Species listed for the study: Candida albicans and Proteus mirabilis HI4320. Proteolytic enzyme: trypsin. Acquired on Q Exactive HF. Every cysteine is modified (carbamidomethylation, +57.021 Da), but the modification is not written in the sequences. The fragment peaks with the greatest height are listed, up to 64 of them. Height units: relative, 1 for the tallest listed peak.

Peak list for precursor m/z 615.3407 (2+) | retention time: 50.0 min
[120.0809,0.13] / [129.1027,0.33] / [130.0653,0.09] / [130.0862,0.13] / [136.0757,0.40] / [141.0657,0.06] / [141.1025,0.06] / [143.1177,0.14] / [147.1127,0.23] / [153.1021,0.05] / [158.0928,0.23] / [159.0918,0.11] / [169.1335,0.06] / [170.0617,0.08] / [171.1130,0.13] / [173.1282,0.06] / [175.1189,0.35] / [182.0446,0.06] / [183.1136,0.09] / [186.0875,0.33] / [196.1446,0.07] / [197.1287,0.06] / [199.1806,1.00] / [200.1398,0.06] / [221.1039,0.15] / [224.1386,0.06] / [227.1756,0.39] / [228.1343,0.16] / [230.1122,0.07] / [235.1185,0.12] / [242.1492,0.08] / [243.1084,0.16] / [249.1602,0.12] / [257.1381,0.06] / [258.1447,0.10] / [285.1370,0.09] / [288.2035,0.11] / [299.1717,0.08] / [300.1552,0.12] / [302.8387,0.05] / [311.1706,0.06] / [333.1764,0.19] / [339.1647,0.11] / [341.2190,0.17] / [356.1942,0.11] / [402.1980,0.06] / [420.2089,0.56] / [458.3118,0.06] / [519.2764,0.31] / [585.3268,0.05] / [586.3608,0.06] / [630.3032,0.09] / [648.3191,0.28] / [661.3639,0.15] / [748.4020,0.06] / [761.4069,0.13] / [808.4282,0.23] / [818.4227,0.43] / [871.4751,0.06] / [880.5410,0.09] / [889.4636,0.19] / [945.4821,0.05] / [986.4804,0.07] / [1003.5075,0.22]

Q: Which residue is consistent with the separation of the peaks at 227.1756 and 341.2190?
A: Subtraction gives 114.0434, which matches the residue mass of asparagine (N) (114.0429).

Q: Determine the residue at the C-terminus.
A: K, that is, lysine.

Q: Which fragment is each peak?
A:
y1: 147.1127
y3: 333.1764
y4: 420.2089
y5: 519.2764
y6: 648.3191
y7: 761.4069
y8: 818.4227
y9: 889.4636
y10: 1003.5075
b2: 227.1756
b3: 341.2190
y1-H2O: 129.1027
y1-NH3: 130.0862
y2-H2O: 258.1447
y4-H2O: 402.1980
y6-H2O: 630.3032
y10-NH3: 986.4804
a2: 199.1806
int(GI-CO): 143.1177
int(NA-CO): 158.0928
int(GI): 171.1130
int(NA): 186.0875
int(LN-CO): 200.1398
int(LN): 228.1343
int(AGI): 242.1492
int(NAG): 243.1084
int(LNA): 299.1717
int(GIE): 300.1552
int(LNAG): 356.1942

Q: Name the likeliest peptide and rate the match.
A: LLNAGIEVSGEK
Probability: 0.99